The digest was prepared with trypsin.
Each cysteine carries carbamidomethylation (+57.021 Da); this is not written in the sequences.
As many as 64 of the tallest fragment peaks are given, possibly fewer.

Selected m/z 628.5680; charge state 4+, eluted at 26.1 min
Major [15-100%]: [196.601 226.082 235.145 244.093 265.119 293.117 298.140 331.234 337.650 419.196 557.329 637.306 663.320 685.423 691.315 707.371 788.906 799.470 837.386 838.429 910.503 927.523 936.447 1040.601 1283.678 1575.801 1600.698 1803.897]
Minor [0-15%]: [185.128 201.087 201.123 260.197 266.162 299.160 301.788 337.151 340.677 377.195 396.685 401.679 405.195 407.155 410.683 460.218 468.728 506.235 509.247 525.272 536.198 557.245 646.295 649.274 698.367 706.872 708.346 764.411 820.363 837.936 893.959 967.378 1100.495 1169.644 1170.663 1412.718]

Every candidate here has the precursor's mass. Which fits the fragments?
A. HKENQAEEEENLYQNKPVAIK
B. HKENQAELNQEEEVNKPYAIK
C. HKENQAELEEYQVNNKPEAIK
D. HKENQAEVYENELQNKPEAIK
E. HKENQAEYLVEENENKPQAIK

Selected: D, HKENQAEVYENELQNKPEAIK. Matched ions (b and y): 10 for A, 10 for B, 13 for C, 22 for D and 11 for E.

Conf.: 0.99
Fragment matches: 260.197 is y2 | 331.234 is y3 | 557.329 is y5 | 685.423 is y6 | 799.470 is y7 | 927.523 is y8 | 1040.601 is y9 | 1169.644 is y10 | 1283.678 is y11 | 1412.718 is y12 | 706.872 is y12^2+ | 1575.801 is y13 | 837.936 is y14^2+ | 1803.897 is y15 | 266.162 is b2 | 509.247 is b4 | 637.306 is b5 | 708.346 is b6 | 837.386 is b7 | 419.196 is b7^2+ | 936.447 is b8 | 468.728 is b8^2+ | 910.503 is y8-NH3 | 698.367 is y12-NH3^2+ | 893.959 is y15-NH3^2+ | 377.195 is b3-H2O | 691.315 is b6-NH3 | 820.363 is b7-NH3 | 410.683 is b7-NH3^2+ | 460.218 is b8-NH3^2+ | 185.128 is internal AI | 201.087 is internal AE | 226.082 is internal EN-H2O | 244.093 is internal EN | 298.140 is internal PEA | 407.155 is internal YEN | 536.198 is internal YENE